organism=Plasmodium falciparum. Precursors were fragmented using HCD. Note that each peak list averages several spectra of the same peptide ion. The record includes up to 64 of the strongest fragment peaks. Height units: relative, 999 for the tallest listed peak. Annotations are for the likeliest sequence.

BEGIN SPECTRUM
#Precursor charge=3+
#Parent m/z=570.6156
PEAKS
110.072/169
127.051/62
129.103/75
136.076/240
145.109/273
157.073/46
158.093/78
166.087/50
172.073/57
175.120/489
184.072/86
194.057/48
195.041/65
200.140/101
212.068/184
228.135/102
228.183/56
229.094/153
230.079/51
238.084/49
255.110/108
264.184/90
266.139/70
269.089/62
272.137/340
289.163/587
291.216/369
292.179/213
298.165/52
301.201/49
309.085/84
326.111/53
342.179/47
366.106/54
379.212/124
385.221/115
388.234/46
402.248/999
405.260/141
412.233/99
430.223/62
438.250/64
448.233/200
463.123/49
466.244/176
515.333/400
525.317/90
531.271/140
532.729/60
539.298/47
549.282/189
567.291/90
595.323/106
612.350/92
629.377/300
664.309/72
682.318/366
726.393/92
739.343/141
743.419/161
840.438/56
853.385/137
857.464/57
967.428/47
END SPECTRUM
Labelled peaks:
402.248 → y3
289.163 → y2
175.120 → y1
515.333 → y4
682.318 → b5
272.137 → y2-NH3
629.377 → y5
145.109 → whole tag
292.179 → b1
448.233 → b3-H2O
549.282 → b4-H2O
466.244 → b3
743.419 → y6
229.094 → internal NN
739.343 → b6
853.385 → b7
379.212 → b2
385.221 → y3-NH3
228.135 → internal NI
200.140 → internal NI-CO
726.393 → y6-NH3
612.350 → y5-NH3
567.291 → b4
264.184 → a1
158.093 → y1-NH3
664.309 → b5-H2O
438.250 → a3
172.073 → internal GN
857.464 → y7
840.438 → y7-NH3
539.298 → a4
967.428 → b8
342.179 → internal NNI
Ranked matches:
- [iTRAQ4plex]-FSSTDGNNNNIINR: confident, 99%
PTMs: an iTRAQ 4-plex tag on the N-terminus
Elemental formula: C67[13C]3H112N23[15N]O26
Cleavages seen: 13 of 13
Residues whose order the peaks leave open: none